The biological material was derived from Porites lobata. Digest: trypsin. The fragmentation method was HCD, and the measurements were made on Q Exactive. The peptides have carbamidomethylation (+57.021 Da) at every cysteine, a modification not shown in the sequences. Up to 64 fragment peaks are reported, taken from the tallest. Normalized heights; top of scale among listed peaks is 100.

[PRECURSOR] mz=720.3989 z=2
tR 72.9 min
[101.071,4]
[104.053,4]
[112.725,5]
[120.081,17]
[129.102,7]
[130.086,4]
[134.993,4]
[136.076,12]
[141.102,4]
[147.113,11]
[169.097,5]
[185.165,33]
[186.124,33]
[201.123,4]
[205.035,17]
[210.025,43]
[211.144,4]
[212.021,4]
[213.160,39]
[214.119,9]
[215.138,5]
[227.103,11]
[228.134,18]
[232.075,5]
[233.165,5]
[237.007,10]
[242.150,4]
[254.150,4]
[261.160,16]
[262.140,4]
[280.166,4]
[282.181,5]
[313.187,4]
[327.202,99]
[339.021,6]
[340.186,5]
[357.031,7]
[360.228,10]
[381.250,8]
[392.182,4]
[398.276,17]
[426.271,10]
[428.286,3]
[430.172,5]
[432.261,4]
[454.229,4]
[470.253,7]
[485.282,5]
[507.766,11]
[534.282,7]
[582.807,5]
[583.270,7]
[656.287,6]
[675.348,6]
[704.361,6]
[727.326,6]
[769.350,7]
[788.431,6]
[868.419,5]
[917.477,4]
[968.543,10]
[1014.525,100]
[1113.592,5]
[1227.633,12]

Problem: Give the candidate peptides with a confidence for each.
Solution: VLNVPEINEWVK
Est. probability: 0.99

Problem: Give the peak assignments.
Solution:
129.102: y1-H2O
130.086: y1-NH3
147.113: y1
185.165: a2
186.124: int NV-CO
213.160: b2
214.119: int NV
227.103: int PE
228.134: int LN
327.202: b3
340.186: int PEI
398.276: a4
426.271: b4
430.172: int NEW
432.261: y3
454.229: int PEIN
507.766: y8^2
583.270: int PEINE
675.348: y5
769.350: int PEINEW
788.431: y6
917.477: y7
1014.525: y8
1113.592: y9
1227.633: y10